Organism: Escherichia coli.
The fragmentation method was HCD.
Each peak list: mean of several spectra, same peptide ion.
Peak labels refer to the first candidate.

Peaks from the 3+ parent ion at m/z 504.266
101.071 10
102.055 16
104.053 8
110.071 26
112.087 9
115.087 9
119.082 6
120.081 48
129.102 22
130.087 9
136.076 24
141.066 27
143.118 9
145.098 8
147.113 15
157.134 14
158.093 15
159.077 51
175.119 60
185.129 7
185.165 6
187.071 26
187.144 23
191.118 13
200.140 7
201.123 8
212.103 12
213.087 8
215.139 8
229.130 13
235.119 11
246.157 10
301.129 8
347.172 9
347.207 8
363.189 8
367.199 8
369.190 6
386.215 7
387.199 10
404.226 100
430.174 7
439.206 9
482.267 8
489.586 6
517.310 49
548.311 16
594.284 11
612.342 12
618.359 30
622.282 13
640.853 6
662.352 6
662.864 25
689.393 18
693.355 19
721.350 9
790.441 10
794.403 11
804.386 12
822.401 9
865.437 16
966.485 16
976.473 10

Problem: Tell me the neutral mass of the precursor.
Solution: 1509.776 Da, i.e. (m/z − 1.00728) × 3.

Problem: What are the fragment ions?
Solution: [(101.071, "Imm-Q"), (112.087, "Imm-R-NH3"), (158.093, "y1-NH3"), (175.119, "y1"), (229.130, "y2-NH3"), (246.157, "y2"), (347.207, "y3"), (386.215, "y4-H2O"), (387.199, "y4-NH3"), (404.226, "y4"), (517.310, "y5"), (594.284, "a6"), (618.359, "y6"), (622.282, "b6"), (689.393, "y7"), (693.355, "a7"), (721.350, "b7"), (790.441, "y8"), (794.403, "a8"), (804.386, "b8-H2O"), (822.401, "b8"), (976.473, "b10-H2O")]

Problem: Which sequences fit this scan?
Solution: GETQALVTATLGTAR + a sodium ion in place of a proton (+21.982 Da) (site open) 98%

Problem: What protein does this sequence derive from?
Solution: Polyribonucleotide nucleotidyltransferase (pnp, P05055), residues 346 to 360.

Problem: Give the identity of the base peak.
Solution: Ion y4 is the peak at m/z 404.226: the last 4 residues (GTAR), charge 1+.

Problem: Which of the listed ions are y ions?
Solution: y1, y2, y3, y4, y5, y6, y7 and y8.

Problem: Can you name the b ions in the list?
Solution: b6, b7 and b8.